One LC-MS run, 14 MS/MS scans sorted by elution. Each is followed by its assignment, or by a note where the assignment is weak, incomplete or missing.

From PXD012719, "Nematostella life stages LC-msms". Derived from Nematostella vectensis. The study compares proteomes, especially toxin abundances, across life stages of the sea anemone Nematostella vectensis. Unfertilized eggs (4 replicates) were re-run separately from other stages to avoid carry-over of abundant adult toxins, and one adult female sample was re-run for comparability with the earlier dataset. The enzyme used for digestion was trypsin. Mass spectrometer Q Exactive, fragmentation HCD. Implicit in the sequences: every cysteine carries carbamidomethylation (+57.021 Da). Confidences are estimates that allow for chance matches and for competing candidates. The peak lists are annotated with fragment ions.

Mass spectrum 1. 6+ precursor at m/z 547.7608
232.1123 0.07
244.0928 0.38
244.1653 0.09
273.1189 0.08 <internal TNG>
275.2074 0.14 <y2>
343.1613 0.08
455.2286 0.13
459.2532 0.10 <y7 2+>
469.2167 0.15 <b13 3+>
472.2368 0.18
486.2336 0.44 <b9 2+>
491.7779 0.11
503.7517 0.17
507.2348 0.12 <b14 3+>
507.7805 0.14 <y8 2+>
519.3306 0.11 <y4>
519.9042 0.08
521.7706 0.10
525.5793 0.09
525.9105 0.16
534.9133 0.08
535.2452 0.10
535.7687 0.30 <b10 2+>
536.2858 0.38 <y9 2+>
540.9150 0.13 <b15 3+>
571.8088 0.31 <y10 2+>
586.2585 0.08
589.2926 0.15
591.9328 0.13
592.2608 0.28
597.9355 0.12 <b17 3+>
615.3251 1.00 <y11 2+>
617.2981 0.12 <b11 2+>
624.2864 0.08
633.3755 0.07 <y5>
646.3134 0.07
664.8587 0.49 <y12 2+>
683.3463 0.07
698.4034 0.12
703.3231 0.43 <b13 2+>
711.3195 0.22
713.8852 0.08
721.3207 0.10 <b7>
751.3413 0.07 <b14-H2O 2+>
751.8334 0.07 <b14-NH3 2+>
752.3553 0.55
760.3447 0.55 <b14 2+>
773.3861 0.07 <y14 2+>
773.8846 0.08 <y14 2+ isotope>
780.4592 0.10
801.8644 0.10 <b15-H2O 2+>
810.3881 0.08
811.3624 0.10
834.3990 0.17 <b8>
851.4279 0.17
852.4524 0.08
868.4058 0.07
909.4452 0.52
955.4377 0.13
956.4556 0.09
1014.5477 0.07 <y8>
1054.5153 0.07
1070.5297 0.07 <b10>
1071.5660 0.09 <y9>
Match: AGNHGFHIHVYGDNTNGCVSAGPHFNPFKK isolated at M+2 (confidence 0.60) or AGNHGFHIHVYGDNTN[Deamidated]GCVSAGPHFNPFKK isolated at M+1 (confidence 0.35)
A deamidated peptide is hard to tell from a heavier isotope of the unmodified one.

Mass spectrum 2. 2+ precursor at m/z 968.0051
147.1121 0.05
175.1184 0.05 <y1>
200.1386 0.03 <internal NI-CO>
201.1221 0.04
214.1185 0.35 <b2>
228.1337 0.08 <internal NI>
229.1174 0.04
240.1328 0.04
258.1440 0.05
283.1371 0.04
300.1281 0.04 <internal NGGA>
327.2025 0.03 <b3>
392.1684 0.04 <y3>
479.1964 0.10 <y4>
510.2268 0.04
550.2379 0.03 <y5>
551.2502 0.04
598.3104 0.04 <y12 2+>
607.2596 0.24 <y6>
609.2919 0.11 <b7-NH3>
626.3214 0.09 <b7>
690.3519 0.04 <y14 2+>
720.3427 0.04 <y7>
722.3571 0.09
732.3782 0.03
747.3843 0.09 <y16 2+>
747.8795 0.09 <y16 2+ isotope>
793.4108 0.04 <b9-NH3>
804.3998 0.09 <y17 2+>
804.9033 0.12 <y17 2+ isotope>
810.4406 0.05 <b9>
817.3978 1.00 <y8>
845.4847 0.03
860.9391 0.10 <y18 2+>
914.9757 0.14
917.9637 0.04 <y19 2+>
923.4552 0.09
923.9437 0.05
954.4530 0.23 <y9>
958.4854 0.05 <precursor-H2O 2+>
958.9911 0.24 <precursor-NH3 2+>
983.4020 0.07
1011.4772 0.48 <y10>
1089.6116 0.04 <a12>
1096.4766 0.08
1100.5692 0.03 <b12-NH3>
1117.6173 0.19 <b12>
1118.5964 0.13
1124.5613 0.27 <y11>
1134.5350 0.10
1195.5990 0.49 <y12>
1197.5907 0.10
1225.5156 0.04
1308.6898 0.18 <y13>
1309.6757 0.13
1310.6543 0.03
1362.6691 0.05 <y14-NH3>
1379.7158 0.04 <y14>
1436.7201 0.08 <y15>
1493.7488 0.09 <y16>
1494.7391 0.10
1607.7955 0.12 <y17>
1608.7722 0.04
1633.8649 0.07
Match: VNINGGAIALGHPIGASGCR isolated at M+1 (confidence 0.99)

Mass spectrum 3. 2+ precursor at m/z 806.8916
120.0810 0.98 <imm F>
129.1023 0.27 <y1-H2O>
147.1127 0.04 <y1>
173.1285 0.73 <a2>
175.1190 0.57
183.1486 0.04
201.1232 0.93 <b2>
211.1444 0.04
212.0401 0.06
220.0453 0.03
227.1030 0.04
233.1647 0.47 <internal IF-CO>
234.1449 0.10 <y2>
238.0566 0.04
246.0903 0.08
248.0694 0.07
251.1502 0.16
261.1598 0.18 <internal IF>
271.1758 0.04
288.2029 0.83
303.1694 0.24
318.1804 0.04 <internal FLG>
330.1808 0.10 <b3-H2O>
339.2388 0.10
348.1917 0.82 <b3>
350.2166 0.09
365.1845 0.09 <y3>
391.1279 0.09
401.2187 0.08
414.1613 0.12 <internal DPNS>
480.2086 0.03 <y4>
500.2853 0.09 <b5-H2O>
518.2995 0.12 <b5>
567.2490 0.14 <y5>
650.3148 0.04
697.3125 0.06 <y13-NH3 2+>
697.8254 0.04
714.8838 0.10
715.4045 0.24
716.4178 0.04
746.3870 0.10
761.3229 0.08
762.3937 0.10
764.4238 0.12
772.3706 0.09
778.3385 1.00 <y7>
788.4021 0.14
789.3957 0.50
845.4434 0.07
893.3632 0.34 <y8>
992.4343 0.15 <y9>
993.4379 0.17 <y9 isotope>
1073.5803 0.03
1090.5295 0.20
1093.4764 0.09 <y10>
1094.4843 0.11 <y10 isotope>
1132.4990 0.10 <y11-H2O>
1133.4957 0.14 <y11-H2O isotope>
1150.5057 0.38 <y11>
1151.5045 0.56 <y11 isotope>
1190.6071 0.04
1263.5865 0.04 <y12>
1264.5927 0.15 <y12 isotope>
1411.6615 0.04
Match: SIFLGTVDPNSDMSK isolated at M+2 (confidence 0.99)

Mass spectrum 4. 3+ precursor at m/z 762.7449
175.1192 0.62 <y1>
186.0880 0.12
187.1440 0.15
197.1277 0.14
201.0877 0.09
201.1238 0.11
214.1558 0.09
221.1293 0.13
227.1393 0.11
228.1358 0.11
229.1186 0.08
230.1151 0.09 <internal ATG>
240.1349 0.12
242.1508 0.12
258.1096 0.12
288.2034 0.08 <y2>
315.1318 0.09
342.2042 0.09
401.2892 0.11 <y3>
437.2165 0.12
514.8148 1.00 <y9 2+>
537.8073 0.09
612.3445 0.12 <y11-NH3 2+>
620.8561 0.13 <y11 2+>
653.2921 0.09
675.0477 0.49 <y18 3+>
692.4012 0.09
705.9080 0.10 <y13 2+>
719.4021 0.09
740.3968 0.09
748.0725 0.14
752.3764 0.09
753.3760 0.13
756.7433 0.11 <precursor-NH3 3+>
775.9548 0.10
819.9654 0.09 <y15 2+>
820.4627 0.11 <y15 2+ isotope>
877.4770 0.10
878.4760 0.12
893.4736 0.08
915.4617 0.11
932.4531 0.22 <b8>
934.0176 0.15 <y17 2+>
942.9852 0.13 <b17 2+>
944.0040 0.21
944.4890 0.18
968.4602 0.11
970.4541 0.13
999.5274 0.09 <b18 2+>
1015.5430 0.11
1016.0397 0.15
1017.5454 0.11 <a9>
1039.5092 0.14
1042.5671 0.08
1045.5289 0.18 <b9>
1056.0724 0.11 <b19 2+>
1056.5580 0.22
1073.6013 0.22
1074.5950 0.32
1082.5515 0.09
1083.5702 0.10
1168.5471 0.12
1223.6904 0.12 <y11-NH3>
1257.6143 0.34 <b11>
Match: FDREVDIGIPDATGRLEILR isolated at M+1 (confidence 0.90)

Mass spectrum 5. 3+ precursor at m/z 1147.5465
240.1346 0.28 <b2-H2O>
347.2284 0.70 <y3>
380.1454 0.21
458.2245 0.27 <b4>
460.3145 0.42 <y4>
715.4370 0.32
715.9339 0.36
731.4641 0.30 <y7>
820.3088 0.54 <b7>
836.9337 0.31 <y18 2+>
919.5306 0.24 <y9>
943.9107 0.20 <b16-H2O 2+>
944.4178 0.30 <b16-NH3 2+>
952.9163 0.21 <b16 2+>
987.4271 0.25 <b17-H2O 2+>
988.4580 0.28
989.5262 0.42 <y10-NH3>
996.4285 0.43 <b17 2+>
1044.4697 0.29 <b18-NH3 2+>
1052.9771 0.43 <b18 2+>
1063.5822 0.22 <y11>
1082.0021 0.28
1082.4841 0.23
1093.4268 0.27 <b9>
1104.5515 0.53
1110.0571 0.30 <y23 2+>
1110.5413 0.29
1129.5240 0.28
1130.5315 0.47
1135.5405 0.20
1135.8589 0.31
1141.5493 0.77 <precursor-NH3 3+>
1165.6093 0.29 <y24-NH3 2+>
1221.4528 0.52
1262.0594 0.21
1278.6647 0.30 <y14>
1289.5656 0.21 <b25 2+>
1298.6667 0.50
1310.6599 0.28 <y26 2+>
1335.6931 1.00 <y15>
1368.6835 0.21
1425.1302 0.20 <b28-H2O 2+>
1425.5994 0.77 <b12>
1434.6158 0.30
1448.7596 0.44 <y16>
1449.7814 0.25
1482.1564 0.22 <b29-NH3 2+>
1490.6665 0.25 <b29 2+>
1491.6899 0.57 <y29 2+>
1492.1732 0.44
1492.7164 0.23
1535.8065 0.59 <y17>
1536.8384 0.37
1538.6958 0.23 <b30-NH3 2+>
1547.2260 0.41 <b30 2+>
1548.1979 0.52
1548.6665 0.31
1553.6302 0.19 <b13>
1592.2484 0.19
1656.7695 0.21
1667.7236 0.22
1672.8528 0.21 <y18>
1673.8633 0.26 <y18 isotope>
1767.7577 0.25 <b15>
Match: KEAESCDCIQGFQLTHSLGGGTGSGMGTLLISK isolated at M+1 (confidence 0.50) or KEAESCDCLQGFQLTHSLGGGTGSGMGTLLISK isolated at M+1 (confidence 0.50)
Leucine and isoleucine cannot be told apart here.

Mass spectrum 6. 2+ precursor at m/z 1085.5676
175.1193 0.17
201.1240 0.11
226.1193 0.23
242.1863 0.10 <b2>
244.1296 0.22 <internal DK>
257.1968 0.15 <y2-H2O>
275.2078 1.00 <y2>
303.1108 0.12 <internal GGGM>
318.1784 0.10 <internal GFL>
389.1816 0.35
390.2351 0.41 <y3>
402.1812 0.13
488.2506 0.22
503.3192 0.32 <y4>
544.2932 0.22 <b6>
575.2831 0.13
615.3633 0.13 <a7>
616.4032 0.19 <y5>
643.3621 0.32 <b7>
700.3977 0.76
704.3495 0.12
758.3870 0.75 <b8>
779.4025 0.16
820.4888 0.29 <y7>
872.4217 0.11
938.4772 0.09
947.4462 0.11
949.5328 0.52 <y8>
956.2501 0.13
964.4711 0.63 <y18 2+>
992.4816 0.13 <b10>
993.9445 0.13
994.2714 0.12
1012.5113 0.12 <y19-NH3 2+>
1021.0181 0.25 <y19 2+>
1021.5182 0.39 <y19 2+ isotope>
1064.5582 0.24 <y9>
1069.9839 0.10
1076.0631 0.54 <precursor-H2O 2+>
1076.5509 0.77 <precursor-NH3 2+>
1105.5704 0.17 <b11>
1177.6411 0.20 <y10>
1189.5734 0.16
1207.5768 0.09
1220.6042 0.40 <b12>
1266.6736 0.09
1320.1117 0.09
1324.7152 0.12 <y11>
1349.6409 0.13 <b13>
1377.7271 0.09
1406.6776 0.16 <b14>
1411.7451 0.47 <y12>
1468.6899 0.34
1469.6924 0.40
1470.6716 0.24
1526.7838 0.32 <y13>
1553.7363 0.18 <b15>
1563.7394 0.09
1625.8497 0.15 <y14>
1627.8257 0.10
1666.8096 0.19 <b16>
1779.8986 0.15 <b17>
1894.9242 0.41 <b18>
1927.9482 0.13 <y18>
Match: KLGGGMVDSFLDEGFLLDKK isolated at M+1 (confidence 0.99)

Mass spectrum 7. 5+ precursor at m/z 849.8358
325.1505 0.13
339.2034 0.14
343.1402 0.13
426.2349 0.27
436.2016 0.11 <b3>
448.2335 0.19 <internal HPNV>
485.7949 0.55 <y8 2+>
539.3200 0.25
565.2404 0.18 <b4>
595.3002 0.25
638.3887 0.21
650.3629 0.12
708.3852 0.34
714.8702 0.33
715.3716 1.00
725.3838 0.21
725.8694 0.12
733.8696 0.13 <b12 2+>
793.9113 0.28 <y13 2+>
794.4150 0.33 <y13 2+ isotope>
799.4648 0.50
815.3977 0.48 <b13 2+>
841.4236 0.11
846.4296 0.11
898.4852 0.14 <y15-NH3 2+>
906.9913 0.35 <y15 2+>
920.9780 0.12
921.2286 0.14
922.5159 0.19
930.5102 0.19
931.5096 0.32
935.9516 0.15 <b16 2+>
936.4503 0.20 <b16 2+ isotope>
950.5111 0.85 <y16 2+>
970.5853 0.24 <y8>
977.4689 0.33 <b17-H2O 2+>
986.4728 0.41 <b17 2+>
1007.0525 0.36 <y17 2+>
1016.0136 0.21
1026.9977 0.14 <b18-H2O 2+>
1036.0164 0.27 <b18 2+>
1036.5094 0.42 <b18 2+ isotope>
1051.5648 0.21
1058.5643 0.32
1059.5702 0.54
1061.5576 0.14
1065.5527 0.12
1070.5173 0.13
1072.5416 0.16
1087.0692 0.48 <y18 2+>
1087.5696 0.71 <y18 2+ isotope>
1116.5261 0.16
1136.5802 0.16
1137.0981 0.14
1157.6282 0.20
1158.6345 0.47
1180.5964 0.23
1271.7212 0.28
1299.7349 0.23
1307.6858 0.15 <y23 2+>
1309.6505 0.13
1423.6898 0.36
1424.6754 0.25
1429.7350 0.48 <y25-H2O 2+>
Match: CKFEPPIFHPNVYPSGTVCLSLLDEEKDWRPAVTIK isolated at M+2 (confidence 0.90)

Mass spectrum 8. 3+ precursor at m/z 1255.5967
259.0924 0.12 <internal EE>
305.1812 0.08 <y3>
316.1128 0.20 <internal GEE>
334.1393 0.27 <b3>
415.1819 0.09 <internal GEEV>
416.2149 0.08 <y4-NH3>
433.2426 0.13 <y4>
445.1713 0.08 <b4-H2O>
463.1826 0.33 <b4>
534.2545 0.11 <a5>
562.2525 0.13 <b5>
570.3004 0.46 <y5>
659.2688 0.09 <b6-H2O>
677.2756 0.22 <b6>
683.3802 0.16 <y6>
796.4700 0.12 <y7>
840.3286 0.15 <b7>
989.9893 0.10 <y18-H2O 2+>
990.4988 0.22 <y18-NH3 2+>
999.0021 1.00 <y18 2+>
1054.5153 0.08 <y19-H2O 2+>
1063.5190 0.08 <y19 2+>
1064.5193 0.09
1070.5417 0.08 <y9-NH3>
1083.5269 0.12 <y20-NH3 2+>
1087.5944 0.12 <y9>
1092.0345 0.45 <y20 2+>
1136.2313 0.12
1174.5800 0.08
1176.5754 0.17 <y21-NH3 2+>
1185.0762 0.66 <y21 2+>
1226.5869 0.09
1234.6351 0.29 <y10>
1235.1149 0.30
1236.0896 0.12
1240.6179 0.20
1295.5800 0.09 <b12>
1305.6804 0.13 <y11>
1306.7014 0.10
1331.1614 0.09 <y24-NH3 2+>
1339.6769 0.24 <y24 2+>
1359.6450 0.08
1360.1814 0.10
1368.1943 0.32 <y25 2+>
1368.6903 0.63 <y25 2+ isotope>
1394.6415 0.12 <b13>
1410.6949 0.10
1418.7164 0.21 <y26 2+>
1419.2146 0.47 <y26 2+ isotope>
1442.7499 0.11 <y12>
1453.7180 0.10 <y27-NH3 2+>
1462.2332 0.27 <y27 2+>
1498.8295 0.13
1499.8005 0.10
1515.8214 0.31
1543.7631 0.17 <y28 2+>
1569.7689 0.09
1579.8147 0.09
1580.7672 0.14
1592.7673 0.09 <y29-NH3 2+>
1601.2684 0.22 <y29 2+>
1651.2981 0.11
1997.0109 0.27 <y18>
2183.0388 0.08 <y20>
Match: FGEEVDYSTGPIVWGEPGTNGQHAFYQLIHQGTK isolated at M+2 (confidence 0.99)

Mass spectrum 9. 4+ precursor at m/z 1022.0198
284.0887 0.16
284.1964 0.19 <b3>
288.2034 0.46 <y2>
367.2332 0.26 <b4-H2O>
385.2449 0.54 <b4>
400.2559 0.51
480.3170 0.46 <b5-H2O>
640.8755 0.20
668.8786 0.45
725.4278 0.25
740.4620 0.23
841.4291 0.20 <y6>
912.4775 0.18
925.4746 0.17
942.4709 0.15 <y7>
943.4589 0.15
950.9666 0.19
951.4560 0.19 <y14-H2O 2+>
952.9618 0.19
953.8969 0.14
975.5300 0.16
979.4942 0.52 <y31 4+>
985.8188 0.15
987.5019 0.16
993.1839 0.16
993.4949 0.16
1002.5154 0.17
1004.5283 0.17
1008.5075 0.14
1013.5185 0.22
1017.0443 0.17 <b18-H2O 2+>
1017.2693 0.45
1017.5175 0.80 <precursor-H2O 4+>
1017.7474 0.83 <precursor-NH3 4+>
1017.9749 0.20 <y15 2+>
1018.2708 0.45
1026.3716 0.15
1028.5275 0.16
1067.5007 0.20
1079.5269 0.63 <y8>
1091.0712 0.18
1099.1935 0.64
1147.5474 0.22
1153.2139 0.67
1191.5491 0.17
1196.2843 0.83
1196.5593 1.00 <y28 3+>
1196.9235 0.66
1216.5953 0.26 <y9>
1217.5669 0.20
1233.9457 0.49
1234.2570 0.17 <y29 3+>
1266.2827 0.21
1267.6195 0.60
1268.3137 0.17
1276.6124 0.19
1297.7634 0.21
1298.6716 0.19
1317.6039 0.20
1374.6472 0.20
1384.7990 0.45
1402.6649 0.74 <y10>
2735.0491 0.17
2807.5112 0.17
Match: GILTLKYPIEHGIVTNWDDM[Oxidation]EKIWHHTFYNELR (confidence 0.85)

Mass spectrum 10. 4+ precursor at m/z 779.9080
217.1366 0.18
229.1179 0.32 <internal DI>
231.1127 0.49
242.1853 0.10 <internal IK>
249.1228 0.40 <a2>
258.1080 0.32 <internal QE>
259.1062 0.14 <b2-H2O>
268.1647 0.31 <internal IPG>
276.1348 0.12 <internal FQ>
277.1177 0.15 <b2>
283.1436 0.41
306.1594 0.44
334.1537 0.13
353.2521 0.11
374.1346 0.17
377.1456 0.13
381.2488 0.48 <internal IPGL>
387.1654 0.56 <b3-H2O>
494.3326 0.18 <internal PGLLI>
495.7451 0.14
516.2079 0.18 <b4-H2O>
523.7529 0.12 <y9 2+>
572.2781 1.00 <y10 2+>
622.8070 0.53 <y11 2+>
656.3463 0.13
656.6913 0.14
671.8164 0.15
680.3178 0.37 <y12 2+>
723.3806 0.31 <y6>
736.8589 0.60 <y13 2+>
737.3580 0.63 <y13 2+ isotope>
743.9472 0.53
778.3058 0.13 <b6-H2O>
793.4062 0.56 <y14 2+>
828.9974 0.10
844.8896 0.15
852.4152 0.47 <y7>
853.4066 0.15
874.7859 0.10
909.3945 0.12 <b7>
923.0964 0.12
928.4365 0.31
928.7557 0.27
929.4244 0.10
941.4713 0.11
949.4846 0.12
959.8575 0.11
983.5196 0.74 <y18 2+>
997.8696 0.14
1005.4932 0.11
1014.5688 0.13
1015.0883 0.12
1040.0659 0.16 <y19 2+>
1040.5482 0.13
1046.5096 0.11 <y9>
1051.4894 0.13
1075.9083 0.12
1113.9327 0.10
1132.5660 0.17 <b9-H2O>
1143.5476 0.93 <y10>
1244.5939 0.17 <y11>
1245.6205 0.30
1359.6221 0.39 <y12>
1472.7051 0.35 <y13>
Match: EFQEFDIKIPGLLIIDTPGHESFSNLR isolated at M+1 (confidence 0.90)

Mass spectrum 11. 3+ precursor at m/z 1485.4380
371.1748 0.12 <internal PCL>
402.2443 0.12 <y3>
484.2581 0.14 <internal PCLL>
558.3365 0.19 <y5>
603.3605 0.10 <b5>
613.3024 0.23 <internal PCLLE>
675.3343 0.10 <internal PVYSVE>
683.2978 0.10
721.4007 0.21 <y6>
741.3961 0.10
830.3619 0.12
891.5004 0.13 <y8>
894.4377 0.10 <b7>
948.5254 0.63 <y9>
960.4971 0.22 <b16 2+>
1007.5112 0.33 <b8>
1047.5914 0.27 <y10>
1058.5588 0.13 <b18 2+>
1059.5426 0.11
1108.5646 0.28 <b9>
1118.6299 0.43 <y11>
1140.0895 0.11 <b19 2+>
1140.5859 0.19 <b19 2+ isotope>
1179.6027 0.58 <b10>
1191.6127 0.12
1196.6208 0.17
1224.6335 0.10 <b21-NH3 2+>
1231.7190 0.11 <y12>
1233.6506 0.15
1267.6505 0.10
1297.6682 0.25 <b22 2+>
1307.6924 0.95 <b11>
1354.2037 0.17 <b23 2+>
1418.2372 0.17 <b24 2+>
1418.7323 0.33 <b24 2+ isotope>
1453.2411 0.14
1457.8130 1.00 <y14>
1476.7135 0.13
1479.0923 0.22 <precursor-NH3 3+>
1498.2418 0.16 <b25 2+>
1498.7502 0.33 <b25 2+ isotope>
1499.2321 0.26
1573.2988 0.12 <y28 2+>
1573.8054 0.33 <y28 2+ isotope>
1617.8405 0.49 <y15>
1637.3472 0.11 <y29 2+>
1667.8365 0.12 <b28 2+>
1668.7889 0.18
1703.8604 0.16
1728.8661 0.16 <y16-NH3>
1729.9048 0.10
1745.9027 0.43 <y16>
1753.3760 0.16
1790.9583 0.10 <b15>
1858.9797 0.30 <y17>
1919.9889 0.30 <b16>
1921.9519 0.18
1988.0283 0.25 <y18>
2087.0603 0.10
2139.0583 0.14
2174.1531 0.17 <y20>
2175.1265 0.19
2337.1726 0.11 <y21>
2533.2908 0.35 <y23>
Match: RVLYACMLTAKPCLLEPVYSVEIQCPEIAVGGIYGVLNR isolated at M+2 (confidence 0.99)

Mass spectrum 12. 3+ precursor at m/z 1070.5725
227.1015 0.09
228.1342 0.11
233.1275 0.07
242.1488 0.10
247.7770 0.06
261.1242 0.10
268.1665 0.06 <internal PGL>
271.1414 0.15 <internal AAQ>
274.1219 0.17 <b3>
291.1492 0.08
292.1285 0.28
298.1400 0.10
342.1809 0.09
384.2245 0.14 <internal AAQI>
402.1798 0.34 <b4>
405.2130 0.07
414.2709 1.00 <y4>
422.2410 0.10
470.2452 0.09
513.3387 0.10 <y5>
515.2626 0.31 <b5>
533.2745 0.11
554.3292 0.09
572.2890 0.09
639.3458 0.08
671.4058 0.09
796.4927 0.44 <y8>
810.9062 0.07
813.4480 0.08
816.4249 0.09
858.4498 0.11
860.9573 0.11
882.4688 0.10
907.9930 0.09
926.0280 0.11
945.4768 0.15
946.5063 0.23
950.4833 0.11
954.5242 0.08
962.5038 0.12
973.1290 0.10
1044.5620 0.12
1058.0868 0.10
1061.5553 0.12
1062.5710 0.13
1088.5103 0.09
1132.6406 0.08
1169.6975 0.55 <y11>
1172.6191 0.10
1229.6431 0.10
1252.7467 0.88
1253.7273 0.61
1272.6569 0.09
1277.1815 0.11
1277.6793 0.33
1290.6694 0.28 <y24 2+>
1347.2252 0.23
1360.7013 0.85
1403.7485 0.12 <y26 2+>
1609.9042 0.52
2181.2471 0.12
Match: MAAQIIGN[Deamidated]MYSLTDTKDLAPYLPSVVPGLK isolated at M+2 (confidence 0.90)

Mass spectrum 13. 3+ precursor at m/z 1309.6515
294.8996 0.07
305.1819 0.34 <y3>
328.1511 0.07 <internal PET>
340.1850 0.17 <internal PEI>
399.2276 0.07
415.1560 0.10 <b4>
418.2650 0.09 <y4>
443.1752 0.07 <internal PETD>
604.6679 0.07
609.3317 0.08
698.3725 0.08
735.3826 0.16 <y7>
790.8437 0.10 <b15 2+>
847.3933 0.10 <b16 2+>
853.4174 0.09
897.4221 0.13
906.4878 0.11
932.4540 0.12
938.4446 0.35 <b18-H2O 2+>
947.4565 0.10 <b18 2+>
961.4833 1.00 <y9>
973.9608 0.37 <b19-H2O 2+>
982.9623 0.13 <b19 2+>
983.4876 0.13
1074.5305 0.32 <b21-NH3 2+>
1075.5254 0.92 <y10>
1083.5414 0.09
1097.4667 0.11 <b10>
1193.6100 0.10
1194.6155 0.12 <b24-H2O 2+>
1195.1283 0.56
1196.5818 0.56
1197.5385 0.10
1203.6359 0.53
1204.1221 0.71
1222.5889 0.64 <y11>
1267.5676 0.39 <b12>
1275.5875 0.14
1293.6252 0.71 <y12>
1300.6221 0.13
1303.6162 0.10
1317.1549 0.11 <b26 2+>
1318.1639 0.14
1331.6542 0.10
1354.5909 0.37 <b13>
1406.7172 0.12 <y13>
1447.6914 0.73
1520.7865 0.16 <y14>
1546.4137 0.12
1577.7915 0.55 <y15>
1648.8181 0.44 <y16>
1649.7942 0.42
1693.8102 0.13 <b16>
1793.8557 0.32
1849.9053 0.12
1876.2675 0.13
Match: NDANPETHAFVASPEIVTALSIAGNLAFNPETDTLTGK isolated at M+1 (confidence 0.98)

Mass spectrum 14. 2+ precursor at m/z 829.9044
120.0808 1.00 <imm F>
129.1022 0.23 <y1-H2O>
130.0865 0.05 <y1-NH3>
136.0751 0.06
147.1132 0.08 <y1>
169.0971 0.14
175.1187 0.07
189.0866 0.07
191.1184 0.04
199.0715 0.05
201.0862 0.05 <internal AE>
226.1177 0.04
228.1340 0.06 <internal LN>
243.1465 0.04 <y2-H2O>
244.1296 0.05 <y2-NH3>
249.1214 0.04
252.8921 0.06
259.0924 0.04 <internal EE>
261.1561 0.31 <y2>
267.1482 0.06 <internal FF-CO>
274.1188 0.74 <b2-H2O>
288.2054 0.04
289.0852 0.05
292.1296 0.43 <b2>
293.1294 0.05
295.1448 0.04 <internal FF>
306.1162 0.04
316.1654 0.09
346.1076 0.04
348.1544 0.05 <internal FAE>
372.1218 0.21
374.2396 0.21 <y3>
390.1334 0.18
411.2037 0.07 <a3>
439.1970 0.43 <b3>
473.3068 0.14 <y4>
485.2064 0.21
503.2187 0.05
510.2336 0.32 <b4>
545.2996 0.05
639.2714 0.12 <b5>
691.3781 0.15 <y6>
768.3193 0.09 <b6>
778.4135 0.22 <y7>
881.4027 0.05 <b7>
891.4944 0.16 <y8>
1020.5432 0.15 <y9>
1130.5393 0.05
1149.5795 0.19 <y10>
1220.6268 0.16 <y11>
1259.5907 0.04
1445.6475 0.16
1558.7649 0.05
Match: [Carbamyl]-TFFAEEISSMVLNK (confidence 0.90)